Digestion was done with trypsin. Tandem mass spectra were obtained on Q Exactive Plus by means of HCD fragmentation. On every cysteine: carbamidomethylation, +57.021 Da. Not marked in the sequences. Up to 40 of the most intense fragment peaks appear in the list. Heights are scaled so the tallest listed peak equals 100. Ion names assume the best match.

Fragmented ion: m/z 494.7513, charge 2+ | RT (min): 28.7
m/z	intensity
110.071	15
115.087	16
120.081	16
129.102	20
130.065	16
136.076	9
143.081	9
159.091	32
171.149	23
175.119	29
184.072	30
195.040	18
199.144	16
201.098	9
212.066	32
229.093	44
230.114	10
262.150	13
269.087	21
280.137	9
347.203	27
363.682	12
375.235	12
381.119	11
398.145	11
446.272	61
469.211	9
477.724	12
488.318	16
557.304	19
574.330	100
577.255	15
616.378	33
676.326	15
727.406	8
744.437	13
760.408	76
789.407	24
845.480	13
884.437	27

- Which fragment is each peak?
  159.091: Imm-W
175.119: y1
201.098: a2
212.066: b2-NH3
229.093: b2
347.203: y3
398.145: b3-NH3
446.272: y4
557.304: y5-NH3
574.330: y5
760.408: y6

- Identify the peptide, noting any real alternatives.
  * NNWQVTAR (almost certain)

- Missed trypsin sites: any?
  The peptide contains none.